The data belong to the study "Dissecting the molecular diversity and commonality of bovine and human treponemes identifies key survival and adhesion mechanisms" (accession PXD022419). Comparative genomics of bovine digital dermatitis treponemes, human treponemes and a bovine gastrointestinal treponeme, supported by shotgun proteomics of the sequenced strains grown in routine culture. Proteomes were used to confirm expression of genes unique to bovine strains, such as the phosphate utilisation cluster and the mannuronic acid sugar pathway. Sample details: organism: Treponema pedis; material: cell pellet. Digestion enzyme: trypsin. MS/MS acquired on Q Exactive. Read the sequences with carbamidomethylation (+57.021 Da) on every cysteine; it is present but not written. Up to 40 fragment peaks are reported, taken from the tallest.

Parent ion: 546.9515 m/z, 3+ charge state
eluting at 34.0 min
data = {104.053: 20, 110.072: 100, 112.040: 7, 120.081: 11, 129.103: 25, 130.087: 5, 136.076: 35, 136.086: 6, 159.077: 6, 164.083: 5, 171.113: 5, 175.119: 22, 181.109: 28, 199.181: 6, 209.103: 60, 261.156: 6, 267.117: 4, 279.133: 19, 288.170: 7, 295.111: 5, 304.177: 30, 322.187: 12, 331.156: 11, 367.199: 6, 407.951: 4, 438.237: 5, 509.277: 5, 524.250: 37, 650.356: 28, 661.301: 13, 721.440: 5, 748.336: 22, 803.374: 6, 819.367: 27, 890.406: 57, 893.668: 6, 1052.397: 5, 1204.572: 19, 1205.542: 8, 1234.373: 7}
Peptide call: HALIGTGVAASHGYER
Probability correct: 0.99
Other contenders: none close
Monoisotopic mass: 1637.8274 Da
Error: +3.2 ppm
Explained intensity: 74%
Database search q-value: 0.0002
Neutral mass: 1637.833 Da
Stretches of unproven order: H1-A2, G5-G7, G13-E15
Identified fragments:
ion	m/z
y(1)	175.119
y(4)	524.250
y(5)	661.301
y(5)++	331.156
y(6)	748.336
y(7)	819.367
y(8)	890.406
y(12)	1204.572
b(2)	209.103
b(3)	322.187
b(7)	650.356
b(3)-H2O	304.177
b(6)-H2O++	288.170
a(2)	181.109
int. GT	159.077
int. IG	171.113
Imm-H	110.072
Imm-Y	136.076